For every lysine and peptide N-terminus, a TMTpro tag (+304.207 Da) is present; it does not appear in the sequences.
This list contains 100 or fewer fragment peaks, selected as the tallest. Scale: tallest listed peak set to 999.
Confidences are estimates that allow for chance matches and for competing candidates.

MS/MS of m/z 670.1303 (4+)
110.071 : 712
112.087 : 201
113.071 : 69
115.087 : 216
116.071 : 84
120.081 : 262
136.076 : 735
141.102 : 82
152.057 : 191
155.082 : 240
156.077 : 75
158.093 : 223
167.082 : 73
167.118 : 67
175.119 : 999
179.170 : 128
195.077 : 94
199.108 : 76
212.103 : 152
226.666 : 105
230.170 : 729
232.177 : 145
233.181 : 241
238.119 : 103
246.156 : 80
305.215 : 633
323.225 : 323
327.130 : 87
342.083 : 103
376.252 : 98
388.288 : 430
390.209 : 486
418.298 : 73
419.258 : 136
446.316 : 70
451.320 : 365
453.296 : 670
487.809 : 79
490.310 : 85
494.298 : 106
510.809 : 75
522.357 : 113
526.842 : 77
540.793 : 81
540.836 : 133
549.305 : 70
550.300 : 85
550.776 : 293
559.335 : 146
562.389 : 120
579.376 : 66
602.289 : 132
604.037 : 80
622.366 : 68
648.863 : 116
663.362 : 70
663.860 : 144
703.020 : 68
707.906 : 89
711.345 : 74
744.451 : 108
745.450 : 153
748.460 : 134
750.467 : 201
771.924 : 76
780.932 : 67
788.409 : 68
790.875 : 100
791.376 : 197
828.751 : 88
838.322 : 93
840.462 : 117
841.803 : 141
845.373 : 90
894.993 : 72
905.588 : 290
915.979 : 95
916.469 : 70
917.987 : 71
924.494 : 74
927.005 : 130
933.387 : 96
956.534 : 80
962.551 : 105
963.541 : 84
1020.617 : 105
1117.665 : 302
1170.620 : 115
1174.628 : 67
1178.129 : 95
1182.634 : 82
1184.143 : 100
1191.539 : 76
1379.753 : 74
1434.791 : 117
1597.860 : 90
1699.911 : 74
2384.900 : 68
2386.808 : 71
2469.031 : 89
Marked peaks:
112.087: Imm-R-NH3
136.076: Imm-Y
158.093: y1-NH3
175.119: y1
246.156: y2
305.215: tag ion
327.130: int. PN(+0.98)N
419.258: b1
453.296: y5²⁺
490.310: b3²⁺
510.809: y6²⁺
540.836: b4²⁺
559.335: y7²⁺
622.366: b5²⁺
771.924: b8-H2O²⁺
780.932: b8²⁺
905.588: y5
1020.617: y6
1117.665: y7
1434.791: y10
1597.860: y11
Possible identities: {"NKQTYSTEPN(+0.98)NLKAR": "very strong"}
Mods: deamidation on N10
Precursor error: -3.6 ppm
Backbone bonds with an ion: 9 of 14
Organism: Homo sapiens
Measured neutral mass: 2676.492 Da
Order not fixed by the main ion series: K2-Q3, S6-E8, N11-K13

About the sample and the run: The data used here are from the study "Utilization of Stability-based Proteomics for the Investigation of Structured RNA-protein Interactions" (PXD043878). Species of origin: Homo sapiens. Recorded for this sample: strain: LNCaP; material: nuclear lysate. Digestion was done with trypsin. Run on Orbitrap Exploris 480, fragmented with HCD.